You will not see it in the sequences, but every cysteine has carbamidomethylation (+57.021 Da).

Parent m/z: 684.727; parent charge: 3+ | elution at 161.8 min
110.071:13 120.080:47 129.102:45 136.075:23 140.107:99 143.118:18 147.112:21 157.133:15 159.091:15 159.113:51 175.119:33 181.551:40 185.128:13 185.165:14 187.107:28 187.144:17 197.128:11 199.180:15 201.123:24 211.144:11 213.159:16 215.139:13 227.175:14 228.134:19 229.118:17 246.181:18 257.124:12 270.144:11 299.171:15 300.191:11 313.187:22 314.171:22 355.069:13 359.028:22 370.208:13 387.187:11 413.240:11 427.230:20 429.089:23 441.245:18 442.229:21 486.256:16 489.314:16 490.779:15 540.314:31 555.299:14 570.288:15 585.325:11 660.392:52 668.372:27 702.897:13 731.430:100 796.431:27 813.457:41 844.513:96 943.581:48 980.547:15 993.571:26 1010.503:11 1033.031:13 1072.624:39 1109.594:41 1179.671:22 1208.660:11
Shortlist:
  VAGAQIQGAK[Propionyl]EVLASDLVVK [0.90]
Modified residues: propionylation on K10
Formula: C91H158N24O29
Calculated monoisotopic mass: 2051.1627 Da
Intensity explained: 49%
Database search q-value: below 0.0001
Source protein: NAD(P) transhydrogenase, mitochondrial (NNT, Q13423)
Taxon: Homo sapiens
Measured neutral mass: 2051.159 Da
Residues whose order the peaks leave open: V1-G3, G8-A9, S15-V18
Peak identities: {"147.112": "y1", "246.181": "y2", "660.392": "y6", "731.430": "y7", "844.513": "y8", "943.581": "y9", "1072.624": "y10", "228.134": "b3", "299.171": "b4", "427.230": "b5", "540.314": "b6", "668.372": "b7", "796.431": "b9", "980.547": "b10", "490.779": "b10++", "1109.594": "b11", "555.299": "b11++", "1208.660": "b12", "129.102": "y1-H2O", "143.118": "a2", "257.124": "int(GAQ)", "313.187": "int(AQI)", "370.208": "int(QIQ)", "387.187": "int(LASD)", "413.240": "int(K[Propionyl]EV)", "441.245": "int(AQIQ)", "442.229": "int(GAK[Propionyl]E)"}

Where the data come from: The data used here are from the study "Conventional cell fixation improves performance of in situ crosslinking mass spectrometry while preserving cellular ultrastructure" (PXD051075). Species listed for the study: Escherichia coli and Homo sapiens. Experimental condition: strain: A549; material: cells; treatment: 4% formaldehyde fixation; dose: 1 mM labeling reagent; time: 30 min labeling; medium: Ham's F-12K with 10% FBS. Digestion enzyme: trypsin. Recorded with HCD fragmentation (instrument: Orbitrap Eclipse).